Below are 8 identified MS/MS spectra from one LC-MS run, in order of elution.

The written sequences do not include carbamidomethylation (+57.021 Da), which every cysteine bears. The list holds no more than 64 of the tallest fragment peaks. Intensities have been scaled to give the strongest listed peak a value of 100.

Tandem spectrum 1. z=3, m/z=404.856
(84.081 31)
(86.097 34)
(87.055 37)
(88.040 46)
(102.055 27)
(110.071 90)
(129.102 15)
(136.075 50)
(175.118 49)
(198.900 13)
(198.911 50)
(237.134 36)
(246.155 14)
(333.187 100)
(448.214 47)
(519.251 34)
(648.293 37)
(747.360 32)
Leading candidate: NDVHVEADSAR
Probability: 99%
Bond coverage: 7 of 10
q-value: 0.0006
Measured neutral mass: 1211.546 Da
Peak labels: 333.187 is y3, 110.071 is imm. H, 175.118 is y1, 448.214 is y4, 88.040 is imm. D, 648.293 is y6, 87.055 is a1, 237.134 is int(VH), 519.251 is y5, 747.360 is y7, 102.055 is imm. E, 246.155 is y2

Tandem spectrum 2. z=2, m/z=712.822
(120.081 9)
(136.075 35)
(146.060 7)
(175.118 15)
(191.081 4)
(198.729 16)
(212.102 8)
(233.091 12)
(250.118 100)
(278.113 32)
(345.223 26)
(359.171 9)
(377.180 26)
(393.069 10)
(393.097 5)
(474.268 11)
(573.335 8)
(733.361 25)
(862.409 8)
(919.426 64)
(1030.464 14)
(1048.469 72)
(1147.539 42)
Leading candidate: NYVEGECVEGLR
Probability: 99%
Bond coverage: 9 of 11
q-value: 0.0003
Measured neutral mass: 1423.629 Da
Peak labels: 250.118 is a2, 1048.469 is y9, 919.426 is y8, 1147.539 is y10, 136.075 is imm. Y, 278.113 is b2, 377.180 is b3, 345.223 is y3, 733.361 is y6, 175.118 is y1, 1030.464 is y9-H2O, 474.268 is y4, 359.171 is b3-H2O, 862.409 is y7, 573.335 is y5

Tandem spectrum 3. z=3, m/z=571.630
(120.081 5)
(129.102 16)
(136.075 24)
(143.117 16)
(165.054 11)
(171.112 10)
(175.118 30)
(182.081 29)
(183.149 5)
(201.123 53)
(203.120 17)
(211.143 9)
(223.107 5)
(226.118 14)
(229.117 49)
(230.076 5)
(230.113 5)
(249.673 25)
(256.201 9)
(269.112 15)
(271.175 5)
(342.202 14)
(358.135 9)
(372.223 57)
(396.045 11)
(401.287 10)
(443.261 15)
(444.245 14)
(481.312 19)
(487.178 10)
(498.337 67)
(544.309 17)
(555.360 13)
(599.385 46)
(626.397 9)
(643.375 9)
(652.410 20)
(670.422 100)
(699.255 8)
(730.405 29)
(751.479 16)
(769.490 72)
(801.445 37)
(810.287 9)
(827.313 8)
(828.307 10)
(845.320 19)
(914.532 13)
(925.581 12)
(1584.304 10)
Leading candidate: NDQEETAGVVATPLIR
Probability: 99%
Bond coverage: 11 of 15
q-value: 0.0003
Measured neutral mass: 1711.868 Da
Peak labels: 670.422 is y6, 769.490 is y7, 498.337 is y4, 599.385 is y5, 175.118 is y1, 249.673 is y4++, 652.410 is y6-H2O, 845.320 is b8, 481.312 is y4-NH3, 143.117 is int(VA-CO), 751.479 is y7-H2O, 925.581 is y9, 487.178 is b4, 171.112 is int(VA), 401.287 is y3, 358.135 is b3, 211.143 is int(PL), 699.255 is b6-H2O, 827.313 is b8-H2O, 183.149 is int(PL-CO), 230.076 is b2, 230.113 is int(TAG), 271.175 is y2-NH3

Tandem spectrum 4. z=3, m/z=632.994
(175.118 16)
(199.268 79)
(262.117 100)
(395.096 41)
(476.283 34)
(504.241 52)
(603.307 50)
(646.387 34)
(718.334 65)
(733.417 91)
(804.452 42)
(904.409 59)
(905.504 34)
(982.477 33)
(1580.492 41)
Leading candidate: TSQTLSLTCTASGLSLTR
Probability: 90%
Bond coverage: 6 of 17
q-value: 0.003
Measured neutral mass: 1895.960 Da
Peak labels: 733.417 is y7, 804.452 is y8, 905.504 is y9, 476.283 is y4, 646.387 is y6, 175.118 is y1
Probably co-isolated: FNVWDVGGQDK, 2+, precursor 632.80. Ions: 262.117 is b2, 504.241 is y5, 603.307 is y6, 718.334 is y7, 904.409 is y8

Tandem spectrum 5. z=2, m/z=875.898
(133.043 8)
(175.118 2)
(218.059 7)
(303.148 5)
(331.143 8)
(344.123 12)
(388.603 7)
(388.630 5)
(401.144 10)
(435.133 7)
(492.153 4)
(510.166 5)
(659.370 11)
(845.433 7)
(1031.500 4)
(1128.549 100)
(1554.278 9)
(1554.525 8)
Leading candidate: EYCGIPGEADEELLR
Probability: 90%
Bond coverage: 6 of 14
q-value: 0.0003
Measured neutral mass: 1749.781 Da
Peak labels: 1128.549 is y10, 659.370 is y5, 133.043 is imm. C(cam), 331.143 is int(CGI), 435.133 is b3-H2O, 845.433 is y7, 218.059 is int(CG), 510.166 is b4, 1031.500 is y9, 492.153 is b4-H2O, 175.118 is y1

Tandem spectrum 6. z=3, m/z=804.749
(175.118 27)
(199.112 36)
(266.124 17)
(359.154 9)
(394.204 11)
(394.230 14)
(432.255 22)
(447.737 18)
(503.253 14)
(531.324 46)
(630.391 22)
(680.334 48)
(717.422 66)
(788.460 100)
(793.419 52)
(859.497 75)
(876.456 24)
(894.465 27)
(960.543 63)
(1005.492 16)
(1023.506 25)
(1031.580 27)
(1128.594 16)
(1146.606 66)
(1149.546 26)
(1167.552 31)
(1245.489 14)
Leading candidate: HQATLELTESGVDATAASVVSVAR
Probability: 99%
Bond coverage: 16 of 23
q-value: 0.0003
Measured neutral mass: 2411.225 Da
Peak labels: 788.460 is y8, 859.497 is y9, 1146.606 is y12, 717.422 is y7, 960.543 is y10, 793.419 is b7, 680.334 is b6, 531.324 is y5, 1167.552 is b11, 1031.580 is y11, 175.118 is y1, 894.465 is b8, 1149.546 is b11-H2O, 1023.506 is b9, 876.456 is b8-H2O, 432.255 is y4, 630.391 is y6, 447.737 is b8++, 266.124 is b2, 1005.492 is b9-H2O, 1128.594 is y12-H2O, 503.253 is b9-H2O++, 359.154 is int(SGVD)

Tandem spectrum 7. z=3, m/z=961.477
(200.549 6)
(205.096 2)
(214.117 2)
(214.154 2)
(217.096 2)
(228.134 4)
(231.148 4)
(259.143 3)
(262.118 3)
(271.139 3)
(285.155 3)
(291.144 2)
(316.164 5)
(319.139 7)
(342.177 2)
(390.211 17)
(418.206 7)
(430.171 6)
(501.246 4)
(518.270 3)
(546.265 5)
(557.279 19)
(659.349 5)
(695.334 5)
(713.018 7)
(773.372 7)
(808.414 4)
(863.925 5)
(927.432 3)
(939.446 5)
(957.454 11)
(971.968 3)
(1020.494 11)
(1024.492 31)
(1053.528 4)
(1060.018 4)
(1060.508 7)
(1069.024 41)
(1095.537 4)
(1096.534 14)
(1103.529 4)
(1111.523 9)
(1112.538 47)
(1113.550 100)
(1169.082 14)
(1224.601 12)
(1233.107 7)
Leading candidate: GFGGVQISPPSENAVITDPSRPWWER
Probability: 90%
Bond coverage: 12 of 25
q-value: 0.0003
Measured neutral mass: 2881.409 Da
Peak labels: 1113.550 is y8, 1112.538 is y19++, 1069.024 is y18++, 557.279 is y8++, 390.211 is a5, 1096.534 is y8-NH3, 1169.082 is y20++, 1224.601 is y21-NH3++, 1020.494 is y17++, 1233.107 is y21++, 418.206 is b5, 319.139 is b4, 1060.508 is y18-NH3++, 773.372 is y5, 546.265 is b6, 659.349 is b7, 863.925 is y14++, 1095.537 is y8-H2O, 1060.018 is y18-H2O++, 1103.529 is y19-H2O++, 228.134 is int(VQ), 518.270 is a6, 285.155 is int(GVQ), 262.118 is b3, 971.968 is y16++, 214.117 is int(GGV), 291.144 is a4, 342.177 is int(GGVQ), 205.096 is b2

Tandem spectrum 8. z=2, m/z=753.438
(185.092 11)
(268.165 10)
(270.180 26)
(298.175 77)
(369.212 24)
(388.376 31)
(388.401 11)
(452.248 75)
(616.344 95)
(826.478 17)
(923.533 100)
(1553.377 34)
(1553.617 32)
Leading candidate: [Acetyl]-AALATLPPLPPQFK
Probability: 90%
Bond coverage: 6 of 13
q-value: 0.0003
Measured neutral mass: 1504.861 Da
Peak labels: 923.533 is y8, 616.344 is y5, 298.175 is b3, 452.248 is b5-H2O, 270.180 is a3, 369.212 is b4, 826.478 is y7, 185.092 is b2

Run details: The sample was taken from Bos taurus. Sample details: strain: TBL20 (BL20 infected with Theileria annulata Hissar); material: extracellular vesicles from culture supernatant; treatment: Theileria annulata infection; time: 12 hours conditioning; medium: RPMI with 20% EV-depleted fetal calf serum; extract: ultracentrifugation EV pellet, tryptic digest. The proteins had been digested by trypsin. Acquisition instrument: Q Exactive.